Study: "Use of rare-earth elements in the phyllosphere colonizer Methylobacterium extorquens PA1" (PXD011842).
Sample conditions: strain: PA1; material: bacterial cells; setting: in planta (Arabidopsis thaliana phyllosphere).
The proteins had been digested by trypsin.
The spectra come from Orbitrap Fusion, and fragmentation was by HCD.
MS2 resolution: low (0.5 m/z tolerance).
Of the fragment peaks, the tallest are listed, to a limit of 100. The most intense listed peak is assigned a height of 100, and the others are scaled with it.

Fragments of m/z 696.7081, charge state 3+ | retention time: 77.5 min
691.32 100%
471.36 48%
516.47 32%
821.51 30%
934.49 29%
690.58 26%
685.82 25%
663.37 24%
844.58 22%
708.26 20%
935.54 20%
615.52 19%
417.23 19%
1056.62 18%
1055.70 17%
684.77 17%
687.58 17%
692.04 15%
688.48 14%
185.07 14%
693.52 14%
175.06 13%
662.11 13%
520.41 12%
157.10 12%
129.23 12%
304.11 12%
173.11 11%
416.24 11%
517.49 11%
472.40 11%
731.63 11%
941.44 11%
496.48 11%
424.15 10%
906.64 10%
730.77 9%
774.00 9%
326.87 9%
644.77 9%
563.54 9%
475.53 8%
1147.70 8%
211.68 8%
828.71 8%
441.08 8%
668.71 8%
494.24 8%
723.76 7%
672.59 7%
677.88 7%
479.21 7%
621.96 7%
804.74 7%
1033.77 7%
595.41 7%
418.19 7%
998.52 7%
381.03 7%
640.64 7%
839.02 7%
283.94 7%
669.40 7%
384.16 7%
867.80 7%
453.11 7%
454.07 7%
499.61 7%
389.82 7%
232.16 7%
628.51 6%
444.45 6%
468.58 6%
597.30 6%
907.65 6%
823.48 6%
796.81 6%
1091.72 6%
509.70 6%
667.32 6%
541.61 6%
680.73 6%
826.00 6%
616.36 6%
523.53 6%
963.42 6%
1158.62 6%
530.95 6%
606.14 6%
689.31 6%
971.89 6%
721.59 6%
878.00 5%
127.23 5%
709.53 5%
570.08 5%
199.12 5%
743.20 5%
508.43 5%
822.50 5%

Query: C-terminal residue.
Arginine (R).

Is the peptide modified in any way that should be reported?
No, none to report.

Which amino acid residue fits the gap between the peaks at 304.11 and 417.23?
Delta = 113.12; match: leucine or isoleucine (L/I) (residue mass 113.08).

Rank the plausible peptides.
DNVEHLLLVGGPNDVVIER [very strong]

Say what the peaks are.
ion	m/z
y1-H2O	157.10
y1	175.06
y2	304.11
y3	417.23
y3 isotope	418.19
y8²⁺	471.36
y4	516.47
b5	595.41
y5	615.52
y5 isotope	616.36
b6	708.26
b7	821.51
b7 isotope	822.50
y7	844.58
b8	934.49
b8 isotope	935.54
y8	941.44
y9	998.52
b9	1033.77
y10	1055.70
b11	1147.70

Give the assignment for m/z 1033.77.
It is b9 at m/z 1033.77: the first 9 residues (DNVEHLLLV), charge 1+.

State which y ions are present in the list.
y1, y2, y3, y4, y5, y7, y8, y9 and y10.

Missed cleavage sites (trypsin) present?
Zero missed sites.